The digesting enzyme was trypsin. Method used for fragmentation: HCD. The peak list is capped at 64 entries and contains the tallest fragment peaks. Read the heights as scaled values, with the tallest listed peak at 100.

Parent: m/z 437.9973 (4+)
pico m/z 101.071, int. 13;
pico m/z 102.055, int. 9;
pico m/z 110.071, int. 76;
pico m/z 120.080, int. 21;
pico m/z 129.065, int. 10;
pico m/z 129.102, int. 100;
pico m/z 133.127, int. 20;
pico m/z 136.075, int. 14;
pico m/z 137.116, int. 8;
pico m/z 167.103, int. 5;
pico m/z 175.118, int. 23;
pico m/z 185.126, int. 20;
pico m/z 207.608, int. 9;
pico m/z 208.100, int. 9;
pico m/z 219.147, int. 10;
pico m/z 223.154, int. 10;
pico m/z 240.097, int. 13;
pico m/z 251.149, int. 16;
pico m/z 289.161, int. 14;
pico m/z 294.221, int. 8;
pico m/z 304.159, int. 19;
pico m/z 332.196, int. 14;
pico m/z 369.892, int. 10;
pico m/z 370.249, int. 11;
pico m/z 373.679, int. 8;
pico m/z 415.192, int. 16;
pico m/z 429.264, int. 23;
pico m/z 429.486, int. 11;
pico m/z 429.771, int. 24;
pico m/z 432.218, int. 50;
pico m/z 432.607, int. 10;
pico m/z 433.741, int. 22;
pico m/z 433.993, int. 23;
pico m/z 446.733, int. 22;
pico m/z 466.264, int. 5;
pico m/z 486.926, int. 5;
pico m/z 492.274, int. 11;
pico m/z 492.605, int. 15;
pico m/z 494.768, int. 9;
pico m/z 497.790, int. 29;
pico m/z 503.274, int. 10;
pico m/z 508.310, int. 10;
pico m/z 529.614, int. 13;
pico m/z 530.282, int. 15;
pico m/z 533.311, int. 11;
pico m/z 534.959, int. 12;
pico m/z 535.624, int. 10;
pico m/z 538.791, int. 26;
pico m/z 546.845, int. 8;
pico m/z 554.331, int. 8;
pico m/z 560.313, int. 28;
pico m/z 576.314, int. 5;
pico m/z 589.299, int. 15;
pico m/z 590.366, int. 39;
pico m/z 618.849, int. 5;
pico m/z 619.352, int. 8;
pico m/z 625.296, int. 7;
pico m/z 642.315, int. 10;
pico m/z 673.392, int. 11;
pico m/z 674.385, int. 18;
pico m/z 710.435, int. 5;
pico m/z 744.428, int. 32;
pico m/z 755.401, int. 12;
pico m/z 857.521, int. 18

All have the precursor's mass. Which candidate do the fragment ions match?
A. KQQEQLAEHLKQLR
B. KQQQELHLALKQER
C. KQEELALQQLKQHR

Best fit: B

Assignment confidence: confident
Fragment ions: 175.118 y1 | 304.159 y2 | 432.218 y3 | 560.313 y4 | 673.392 y5 | 744.428 y6 | 857.521 y7 | 429.264 y7(2+) | 497.790 y8(2+) | 332.196 y8(3+) | 554.331 y9(2+) | 369.892 y9(3+) | 618.849 y10(2+) | 642.315 b5 | 755.401 b6 | 446.733 b7(2+) | 503.274 b8(2+) | 538.791 b9(2+) | 415.192 y3-NH3 | 207.608 y3-H2O(2+) | 208.100 y3-NH3(2+) | 120.080 b2-H2O(2+) | 625.296 b5-NH3 | 494.768 b8-NH3(2+) | 530.282 b9-NH3(2+) | 433.741 precursor-NH3(4+) | 185.126 int(LA) | 223.154 int(LH-CO) | 251.149 int(LH) | 101.071 immonium Q | 102.055 immonium E | 110.071 immonium H | 433.993 precursor-NH3(4+) iso1